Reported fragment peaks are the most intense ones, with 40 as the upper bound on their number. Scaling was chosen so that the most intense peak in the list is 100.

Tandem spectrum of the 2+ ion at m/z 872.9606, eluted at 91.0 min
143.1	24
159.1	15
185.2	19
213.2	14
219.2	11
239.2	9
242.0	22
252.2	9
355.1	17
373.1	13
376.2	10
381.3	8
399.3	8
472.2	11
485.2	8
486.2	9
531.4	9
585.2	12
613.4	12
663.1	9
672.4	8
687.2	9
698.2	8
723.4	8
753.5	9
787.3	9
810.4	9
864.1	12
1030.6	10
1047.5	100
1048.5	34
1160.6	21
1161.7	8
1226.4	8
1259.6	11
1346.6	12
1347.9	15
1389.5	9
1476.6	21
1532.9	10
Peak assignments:
m/z 376.2: y3 +DNK
m/z 1047.5: y9
m/z 1160.6: y10 +I
m/z 1259.6: y11 +V
m/z 1346.6: y12 +S
m/z 1532.9: y14 +N(+0.98)A
m/z 213.2: b2 +VL
m/z 399.3: b4 +N(+0.98)A
m/z 486.2: b5 +S
m/z 585.2: b6 +V
m/z 472.2: y4-NH3
m/z 1030.6: y9-NH3
m/z 381.3: b4-H2O
m/z 185.2: a2
m/z 864.1: p-H2O++
m/z 1048.5: y9 isotope
m/z 1161.7: y10 isotope
Best match: VLN(+0.98)ASVIPEGQFIDNK
Conf.: fairly confident, 85%
Elemental formula: C78H125N19O26; Calculated mass: 1743.9043 Da; Error: +1.3 ppm; Share of listed intensity explained: 53%; Neutral mass: 1743.907 Da; Order not shown by the fragments: V1-L2, N3-A4, P8-I13, D14-K16

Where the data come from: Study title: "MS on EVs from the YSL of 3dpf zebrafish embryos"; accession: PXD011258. Sample organism: Danio rerio. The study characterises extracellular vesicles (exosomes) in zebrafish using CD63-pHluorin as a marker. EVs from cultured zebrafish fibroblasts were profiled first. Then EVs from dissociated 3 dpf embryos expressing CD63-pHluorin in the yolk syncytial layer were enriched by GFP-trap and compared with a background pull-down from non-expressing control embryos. The sample: material: extracellular vesicles. The protein sample was treated with trypsin for digestion. Acquired on LTQ Orbitrap with HCD. Fragments were measured at unit resolution, so match them within 0.5 m/z.